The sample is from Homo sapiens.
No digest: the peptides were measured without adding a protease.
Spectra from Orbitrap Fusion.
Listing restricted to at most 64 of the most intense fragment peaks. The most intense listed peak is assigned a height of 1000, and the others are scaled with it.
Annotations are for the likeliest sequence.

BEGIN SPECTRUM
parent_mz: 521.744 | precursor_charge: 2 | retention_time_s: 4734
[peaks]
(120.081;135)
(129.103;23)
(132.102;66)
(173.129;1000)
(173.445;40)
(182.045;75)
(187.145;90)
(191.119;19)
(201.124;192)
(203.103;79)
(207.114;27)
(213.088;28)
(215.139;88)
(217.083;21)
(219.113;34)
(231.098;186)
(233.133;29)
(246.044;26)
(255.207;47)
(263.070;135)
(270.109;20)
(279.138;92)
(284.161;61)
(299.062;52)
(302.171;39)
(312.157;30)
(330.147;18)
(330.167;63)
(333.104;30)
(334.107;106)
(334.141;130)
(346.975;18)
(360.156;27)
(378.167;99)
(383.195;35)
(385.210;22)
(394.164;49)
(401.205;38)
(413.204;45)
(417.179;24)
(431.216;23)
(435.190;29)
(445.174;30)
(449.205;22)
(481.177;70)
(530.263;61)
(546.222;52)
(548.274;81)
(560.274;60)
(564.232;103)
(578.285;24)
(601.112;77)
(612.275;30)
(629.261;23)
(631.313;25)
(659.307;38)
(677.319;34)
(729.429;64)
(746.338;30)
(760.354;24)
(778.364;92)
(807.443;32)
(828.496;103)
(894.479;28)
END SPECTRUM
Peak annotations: y1 132.102, y2 279.138, y3 394.164, y5 612.275, b2 201.124, b3 302.171, b4 431.216, b5 578.285, y2-CH4SO 215.139, y3-CH4SO 330.167, y4-CH4SO 401.205, y5-CH4SO 548.274, y6-CH4SO 677.319, y7-CH4SO 778.364, b3-H2O 284.161, b4-H2O 413.204, b5-H2O 560.274, b6-H2O 631.313, b7-H2O 746.338, a2 173.129, int. FA-CO 191.119, int. TE-CO 203.103, int. TE-H2O 213.088, int. FA 219.113, int. TE 231.098, int. DM(ox) 263.070, int. ADM(ox) 334.107, int. FAD 334.141, int. TEF-H2O 360.156, int. TEF 378.167, int. TEFA 449.205, int. FADM(ox) 481.177, immonium F 120.081
ID: SITEFADM(ox)L [99%]
Modifications: oxidation on M8
Elemental formula: C45H71N9O17S
Bonds covered: 7 of 8
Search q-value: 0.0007
From protein: Plectin (PLEC, Q15149)
Species: Homo sapiens
Precursor neutral mass: 1041.473 Da
Order not fixed by the main ion series: S1-I2